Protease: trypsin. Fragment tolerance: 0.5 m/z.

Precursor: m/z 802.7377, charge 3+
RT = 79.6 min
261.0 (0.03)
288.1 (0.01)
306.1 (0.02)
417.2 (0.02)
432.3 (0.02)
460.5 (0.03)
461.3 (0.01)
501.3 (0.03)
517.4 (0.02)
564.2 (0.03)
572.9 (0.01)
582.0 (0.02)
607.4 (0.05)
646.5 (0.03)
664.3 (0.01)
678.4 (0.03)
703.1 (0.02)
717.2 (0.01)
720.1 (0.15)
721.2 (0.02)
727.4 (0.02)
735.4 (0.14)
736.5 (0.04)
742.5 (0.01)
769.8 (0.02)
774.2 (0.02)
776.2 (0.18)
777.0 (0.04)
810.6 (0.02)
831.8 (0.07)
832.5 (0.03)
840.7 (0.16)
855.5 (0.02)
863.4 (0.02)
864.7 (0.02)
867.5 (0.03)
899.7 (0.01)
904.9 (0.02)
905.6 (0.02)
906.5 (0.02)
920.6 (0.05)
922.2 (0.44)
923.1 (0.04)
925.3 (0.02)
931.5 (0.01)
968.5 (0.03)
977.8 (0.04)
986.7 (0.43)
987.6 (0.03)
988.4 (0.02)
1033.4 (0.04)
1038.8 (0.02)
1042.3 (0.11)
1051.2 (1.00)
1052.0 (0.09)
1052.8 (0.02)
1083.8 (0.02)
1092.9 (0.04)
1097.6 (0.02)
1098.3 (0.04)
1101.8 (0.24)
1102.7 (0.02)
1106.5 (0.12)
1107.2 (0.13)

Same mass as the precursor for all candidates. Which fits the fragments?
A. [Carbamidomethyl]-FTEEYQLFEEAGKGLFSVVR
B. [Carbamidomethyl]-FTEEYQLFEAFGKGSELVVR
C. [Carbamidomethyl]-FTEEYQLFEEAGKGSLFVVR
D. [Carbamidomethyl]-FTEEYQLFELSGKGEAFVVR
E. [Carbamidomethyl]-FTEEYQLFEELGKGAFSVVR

E.

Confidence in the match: 85%
Explained peaks:
306.1	b2
417.2	b3-H2O
460.5	y4
564.2	b4
582.0	y11++
607.4	y5
646.5	y12++
678.4	y6
720.1	y13++
735.4	y7
736.5	y7 iso1
840.7	y15++
855.5	b6
920.6	y9
922.2	y16++
968.5	b7
986.7	y17++
1042.3	y18-H2O++
1051.2	y18++
1101.8	y19++